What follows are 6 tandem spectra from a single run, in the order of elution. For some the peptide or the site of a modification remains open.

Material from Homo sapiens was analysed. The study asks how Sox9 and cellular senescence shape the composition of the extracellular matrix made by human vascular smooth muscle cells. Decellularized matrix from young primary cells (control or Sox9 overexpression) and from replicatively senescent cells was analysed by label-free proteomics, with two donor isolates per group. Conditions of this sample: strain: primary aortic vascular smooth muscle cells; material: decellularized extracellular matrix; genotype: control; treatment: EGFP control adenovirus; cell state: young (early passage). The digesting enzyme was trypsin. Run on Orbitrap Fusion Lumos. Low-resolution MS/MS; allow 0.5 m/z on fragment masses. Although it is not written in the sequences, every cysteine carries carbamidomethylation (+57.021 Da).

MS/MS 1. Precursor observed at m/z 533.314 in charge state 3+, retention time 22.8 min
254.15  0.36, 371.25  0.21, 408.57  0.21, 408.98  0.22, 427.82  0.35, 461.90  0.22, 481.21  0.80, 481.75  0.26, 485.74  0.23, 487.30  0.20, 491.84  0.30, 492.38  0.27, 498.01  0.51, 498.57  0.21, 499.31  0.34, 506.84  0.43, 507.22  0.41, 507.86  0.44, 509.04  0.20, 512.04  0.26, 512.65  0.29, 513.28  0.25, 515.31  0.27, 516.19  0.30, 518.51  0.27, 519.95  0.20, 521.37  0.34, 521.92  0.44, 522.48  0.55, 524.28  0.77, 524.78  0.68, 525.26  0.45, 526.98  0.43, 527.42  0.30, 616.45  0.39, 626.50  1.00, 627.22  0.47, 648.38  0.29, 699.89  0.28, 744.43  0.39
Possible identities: {"FARLQKLHTSIAGR": 0.90}
Modified residues: none
Share of listed intensity explained: 20%
Protein's organism: Homo sapiens
Order not shown by the fragments: F1-R3, L4-Q5, L7-H8, T9-I11, A12-R14
Peak assignments:
* 371.25 = y7++ or y10+++
* 408.98 = y11+++
* 427.82 = y8++
* 491.84 = y9++
* 498.01 = b8++
* 527.42 = p-H2O+++
* 616.45 = b5+
* 648.38 = b11++
* 744.43 = b6+

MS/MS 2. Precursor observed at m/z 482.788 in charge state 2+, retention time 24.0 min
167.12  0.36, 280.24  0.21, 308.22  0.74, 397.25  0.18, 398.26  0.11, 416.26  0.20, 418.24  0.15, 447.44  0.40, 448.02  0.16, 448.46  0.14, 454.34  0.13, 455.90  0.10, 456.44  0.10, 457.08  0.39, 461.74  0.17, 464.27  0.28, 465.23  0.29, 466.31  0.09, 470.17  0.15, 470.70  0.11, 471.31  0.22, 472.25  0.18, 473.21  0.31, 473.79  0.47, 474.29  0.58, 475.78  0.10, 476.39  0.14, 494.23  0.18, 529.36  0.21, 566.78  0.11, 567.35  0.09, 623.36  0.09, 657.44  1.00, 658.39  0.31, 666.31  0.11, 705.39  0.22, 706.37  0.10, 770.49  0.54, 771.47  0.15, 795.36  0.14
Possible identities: {"HGLKEPKR": 0.85, "anything else": 0.15}
Modified residues: none
Share of listed intensity explained: 43%
Order not shown by the fragments: H1-G2, E5-R8
Peak assignments:
* 167.12 = a2+
* 280.24 = a3+
* 308.22 = b3+
* 418.24 = b4-H2O+
* 473.79 = p-H2O++
* 529.36 = y4+
* 657.44 = y5+
* 658.39 = y5+ iso1
* 770.49 = y6+
* 771.47 = y6+ iso1

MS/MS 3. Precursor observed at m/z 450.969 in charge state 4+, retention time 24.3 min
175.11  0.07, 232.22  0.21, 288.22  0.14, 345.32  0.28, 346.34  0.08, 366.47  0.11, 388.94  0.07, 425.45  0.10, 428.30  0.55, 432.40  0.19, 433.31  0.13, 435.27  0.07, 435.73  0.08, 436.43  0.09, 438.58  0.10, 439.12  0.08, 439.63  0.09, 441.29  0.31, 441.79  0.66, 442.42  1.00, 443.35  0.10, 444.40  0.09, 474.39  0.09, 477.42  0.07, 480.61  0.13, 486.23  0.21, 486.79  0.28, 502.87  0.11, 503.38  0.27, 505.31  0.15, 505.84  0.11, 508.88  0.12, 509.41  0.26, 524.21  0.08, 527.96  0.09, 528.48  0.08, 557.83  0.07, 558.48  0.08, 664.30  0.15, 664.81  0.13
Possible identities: {"ESAGCLEASVTFNLFR": 0.90}
Modified residues: only the fixed ones
Share of listed intensity explained: 13%
Protein's organism: Homo sapiens
Order not shown by the fragments: E1-A3, L6-E7, A8-V10, T11-N13, L14-F15
Peak assignments:
* 175.11 = y1+
* 288.22 = b3+
* 345.32 = b4+
* 435.27 = y3+
* 502.87 = b10++
* 505.31 = b5+
* 527.96 = y9++

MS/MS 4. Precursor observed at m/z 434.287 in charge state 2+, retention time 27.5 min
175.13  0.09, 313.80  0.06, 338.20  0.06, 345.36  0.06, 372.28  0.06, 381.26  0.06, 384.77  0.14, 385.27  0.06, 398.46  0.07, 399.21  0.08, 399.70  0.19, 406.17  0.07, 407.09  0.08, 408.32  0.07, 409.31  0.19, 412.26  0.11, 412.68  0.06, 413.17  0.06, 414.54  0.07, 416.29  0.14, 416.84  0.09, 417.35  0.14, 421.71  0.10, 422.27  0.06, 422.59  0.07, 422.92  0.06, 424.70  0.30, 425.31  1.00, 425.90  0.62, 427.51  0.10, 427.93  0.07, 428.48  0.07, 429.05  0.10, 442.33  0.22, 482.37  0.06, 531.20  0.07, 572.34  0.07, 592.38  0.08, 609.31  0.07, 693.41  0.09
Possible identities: {"QILAPVVK": 0.20, "QLLAPVVK": 0.20, "anything else": 0.60}
Peak assignments, assuming the first:
* 313.80 = y6++
* 338.20 = b3-NH3+
* 345.36 = y3+
* 409.31 = b4-NH3+
* 425.31 = p-H2O++
* 442.33 = y4+
* 609.31 = y6-NH3+

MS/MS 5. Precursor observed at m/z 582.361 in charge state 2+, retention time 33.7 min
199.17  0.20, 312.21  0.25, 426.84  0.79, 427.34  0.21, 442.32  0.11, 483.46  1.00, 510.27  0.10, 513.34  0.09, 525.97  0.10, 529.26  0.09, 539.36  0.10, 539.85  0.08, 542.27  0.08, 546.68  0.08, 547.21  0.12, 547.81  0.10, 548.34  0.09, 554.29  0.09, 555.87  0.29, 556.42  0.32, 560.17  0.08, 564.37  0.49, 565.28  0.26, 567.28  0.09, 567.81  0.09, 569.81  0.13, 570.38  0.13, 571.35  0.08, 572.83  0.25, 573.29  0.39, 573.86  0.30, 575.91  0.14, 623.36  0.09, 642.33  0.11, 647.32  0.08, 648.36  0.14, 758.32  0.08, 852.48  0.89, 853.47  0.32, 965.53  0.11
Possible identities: {"VVIRTLSTFK": 0.70, "anything else": 0.30}
Peak assignments:
* 199.17 = b2+
* 312.21 = b3+
* 426.84 = y7++
* 483.46 = y8++
* 573.29 = p-H2O++
* 852.48 = y7+
* 853.47 = y7+ iso1
* 965.53 = y8+

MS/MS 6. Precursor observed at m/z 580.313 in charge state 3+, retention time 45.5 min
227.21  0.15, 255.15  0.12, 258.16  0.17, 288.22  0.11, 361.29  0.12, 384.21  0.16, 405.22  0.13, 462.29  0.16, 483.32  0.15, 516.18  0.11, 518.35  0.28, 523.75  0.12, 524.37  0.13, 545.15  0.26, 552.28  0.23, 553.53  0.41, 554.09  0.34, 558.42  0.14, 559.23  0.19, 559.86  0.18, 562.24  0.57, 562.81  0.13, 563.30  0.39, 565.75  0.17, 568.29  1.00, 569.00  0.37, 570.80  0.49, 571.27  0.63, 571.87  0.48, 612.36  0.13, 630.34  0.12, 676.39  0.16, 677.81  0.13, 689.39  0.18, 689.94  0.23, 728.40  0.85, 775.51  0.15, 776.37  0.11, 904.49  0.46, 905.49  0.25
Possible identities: {"FAAATKSFVKQVGDGGR": 0.90}
Modified residues: none
Share of listed intensity explained: 6%
Protein's organism: Homo sapiens
Order not shown by the fragments: F1-A4, T5-K6, S7-R17
Peak assignments:
* 361.29 = b4+
* 384.21 = y11+++
* 462.29 = b5+ or b9++
* 689.94 = y13++